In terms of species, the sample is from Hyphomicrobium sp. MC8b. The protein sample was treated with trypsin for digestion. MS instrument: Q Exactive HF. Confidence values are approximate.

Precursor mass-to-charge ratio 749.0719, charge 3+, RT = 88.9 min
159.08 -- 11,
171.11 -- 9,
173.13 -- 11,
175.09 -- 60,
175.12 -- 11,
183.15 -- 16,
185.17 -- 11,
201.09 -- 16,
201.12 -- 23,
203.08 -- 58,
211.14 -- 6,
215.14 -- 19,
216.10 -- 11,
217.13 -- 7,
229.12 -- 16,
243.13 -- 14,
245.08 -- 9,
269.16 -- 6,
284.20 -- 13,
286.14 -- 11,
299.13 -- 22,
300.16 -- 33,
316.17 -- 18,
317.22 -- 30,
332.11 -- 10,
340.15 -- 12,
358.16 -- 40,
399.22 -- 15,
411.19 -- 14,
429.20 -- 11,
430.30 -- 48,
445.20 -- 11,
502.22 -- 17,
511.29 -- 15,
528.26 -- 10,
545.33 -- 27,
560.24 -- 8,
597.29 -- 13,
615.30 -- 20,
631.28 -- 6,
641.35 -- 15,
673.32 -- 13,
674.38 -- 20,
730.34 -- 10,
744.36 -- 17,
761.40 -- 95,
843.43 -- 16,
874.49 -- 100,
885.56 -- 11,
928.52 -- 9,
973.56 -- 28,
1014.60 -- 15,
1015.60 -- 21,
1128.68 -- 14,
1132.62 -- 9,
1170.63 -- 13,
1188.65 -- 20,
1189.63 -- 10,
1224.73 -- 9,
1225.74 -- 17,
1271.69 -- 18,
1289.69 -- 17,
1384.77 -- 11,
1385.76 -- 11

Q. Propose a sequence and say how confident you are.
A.
1) AMLEDIAVLTGGTVISEDLGIK	99%

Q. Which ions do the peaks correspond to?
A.
- 317.22: y3
- 430.30: y4
- 545.33: y5
- 674.38: y6
- 761.40: y7
- 874.49: y8
- 973.56: y9
- 1188.65: y12
- 1289.69: y13
- 203.08: b2
- 316.17: b3
- 560.24: b5
- 673.32: b6
- 744.36: b7
- 843.43: b8
- 1170.63: y12-H2O
- 1271.69: y13-H2O
- 1384.77: y14-H2O
- 1385.76: y14-NH3
- 175.09: a2
- 159.08: internal TG
- 171.11: internal AV
- 173.13: internal TV-CO
- 201.12: internal TV
- 215.14: internal LT
- 216.10: internal TGG
- 229.12: internal DI
- 243.13: internal LE
- 245.08: internal ED
- 284.20: internal IAV
- 286.14: internal DLG
- 300.16: internal DIA
- 332.11: internal SED
- 340.15: internal LED-H2O
- 358.16: internal LED
- 399.22: internal DIAV
- 429.20: internal EDIA

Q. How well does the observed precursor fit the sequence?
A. The deviation from the calculated m/z of 749.0714 is +0.7 ppm.

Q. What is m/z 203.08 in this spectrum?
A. The peak at m/z 203.08 belongs to b2, i.e. the first 2 residues (AM), charge 1+.

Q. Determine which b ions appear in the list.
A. b2, b3, b5, b6, b7 and b8.